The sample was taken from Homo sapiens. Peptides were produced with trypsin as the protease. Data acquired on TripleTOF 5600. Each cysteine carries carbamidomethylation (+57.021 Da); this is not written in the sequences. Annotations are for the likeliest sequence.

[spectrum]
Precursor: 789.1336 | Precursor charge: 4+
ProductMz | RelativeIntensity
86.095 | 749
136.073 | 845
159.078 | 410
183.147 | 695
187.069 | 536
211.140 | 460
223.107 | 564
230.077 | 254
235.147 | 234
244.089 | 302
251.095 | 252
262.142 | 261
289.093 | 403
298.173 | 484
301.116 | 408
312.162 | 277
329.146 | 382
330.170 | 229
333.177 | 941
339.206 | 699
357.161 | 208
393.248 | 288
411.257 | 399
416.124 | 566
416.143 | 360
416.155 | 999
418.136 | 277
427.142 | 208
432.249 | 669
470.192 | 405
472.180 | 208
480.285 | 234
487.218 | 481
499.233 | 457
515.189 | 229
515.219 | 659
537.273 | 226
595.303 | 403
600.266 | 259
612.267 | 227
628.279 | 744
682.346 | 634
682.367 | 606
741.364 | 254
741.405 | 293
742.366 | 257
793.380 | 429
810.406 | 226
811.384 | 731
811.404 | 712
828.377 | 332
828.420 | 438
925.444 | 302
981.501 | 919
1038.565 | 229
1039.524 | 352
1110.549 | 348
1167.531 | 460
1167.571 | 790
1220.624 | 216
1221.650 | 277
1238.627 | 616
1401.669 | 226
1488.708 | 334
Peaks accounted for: 262.142 is y2, 333.177 is y3, 432.249 is y4, 595.303 is y5, 682.346 is y6, 811.384 is y7, 981.501 is y9, 1110.549 is y10, 1167.571 is y11, 1401.669 is y13, 1488.708 is y14, 187.069 is b2, 301.116 is b3, 416.143 is b4, 515.219 is b5, 612.267 is b6, 793.380 is y7-H2O, 159.078 is a2, 487.218 is a5, 329.146 is int(NDV), 330.170 is int(EIS), 339.206 is int(PIQ), 628.279 is int(PIQCE), 741.364 is int(PIQCEI), 86.095 is imm(L/I), 136.073 is imm(Y)
Proposed sequence: DANDVPIQCEISPLISYAGEGLESYVADK (99%)
Modified residues: only the fixed ones; Theoretical neutral mass: 3152.4860 Da; Error: +6.1 ppm; Intensity explained: 49%; Backbone bonds with an ion: 16 of 28; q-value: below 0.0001; Protein: UDP-N-acetylhexosamine pyrophosphorylase (UAP1, Q16222); Protein positions: 473-501